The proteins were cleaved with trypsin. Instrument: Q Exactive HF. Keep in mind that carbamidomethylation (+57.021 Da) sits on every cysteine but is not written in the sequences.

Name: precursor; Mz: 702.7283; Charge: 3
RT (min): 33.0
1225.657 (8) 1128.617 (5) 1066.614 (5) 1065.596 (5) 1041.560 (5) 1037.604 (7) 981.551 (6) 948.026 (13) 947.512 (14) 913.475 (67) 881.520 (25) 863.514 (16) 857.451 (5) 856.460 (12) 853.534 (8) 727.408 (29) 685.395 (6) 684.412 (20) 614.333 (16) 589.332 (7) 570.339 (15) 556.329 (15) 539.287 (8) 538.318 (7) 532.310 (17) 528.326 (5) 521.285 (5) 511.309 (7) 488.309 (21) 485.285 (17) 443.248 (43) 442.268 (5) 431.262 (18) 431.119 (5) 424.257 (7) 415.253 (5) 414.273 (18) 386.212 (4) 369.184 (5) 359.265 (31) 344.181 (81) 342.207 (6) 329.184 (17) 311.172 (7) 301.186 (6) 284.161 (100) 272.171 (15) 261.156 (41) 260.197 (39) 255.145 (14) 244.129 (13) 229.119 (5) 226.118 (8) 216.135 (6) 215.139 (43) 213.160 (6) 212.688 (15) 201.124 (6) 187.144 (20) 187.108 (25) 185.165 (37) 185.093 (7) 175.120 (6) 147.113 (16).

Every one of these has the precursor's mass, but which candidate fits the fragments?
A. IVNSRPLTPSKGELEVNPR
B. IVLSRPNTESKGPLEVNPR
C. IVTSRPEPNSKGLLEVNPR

A
How many b and y ions does each candidate match? 17 for A, 10 for B and 8 for C.

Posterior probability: 99%
Fragment assignments: y1 at 175.120, y2 at 272.171, y3 at 386.212, y4 at 485.285, y5 at 614.333, y6 at 727.408, y7 at 856.460, y8 at 913.475, y9 at 1041.560, y9²⁺ at 521.285, y10 at 1128.617, y11 at 1225.657, y17²⁺ at 947.512, b2 at 213.160, b5 at 570.339, b8 at 881.520, b10 at 1065.596, y2-NH3 at 255.145, y3-NH3 at 369.184, b8-H2O at 863.514, a2 at 185.165, int. VNP at 311.172